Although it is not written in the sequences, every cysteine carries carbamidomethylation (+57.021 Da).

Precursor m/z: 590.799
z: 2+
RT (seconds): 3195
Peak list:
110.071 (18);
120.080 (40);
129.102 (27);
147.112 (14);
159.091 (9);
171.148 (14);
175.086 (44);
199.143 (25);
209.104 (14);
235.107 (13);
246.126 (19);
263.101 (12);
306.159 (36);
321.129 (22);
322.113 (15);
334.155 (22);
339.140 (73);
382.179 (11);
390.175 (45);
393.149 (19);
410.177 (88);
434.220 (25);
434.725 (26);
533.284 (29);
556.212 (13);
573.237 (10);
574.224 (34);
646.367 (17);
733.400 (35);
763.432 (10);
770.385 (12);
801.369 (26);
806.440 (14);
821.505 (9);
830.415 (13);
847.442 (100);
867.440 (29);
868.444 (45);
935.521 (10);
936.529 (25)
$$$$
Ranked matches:
- FWNSIVMQR [99%]
Mods: none
Elemental formula: C54H81N15O13S
Monoisotopic mass: 1179.5859 Da
Backbone bonds with an ion: 5 of 8
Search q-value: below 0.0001
Source protein: Coiled-coil-helix-coiled-coil-helix domain-containing protein 7 (CHCHD7, Q9BUK0)
Protein's organism: Homo sapiens
Precursor neutral mass: 1179.583 Da
Order taken from the database: F1-W2, M7-R9
Marked peaks: {"434.220": "y3", "533.284": "y4", "646.367": "y5", "733.400": "y6", "847.442": "y7", "334.155": "b2", "830.415": "y7-NH3", "306.159": "a2", "120.080": "F immonium", "159.091": "W immonium"}

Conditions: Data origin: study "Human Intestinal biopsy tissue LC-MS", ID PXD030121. The biological material was derived from Homo sapiens. Recorded for this sample: material: colon biopsy tissue; clinical group: severe ulcerative colitis; treatment: none (no infliximab history). The peptides come from proteins digested with trypsin. Fragment spectra were generated by HCD and measured on Orbitrap Exploris 480.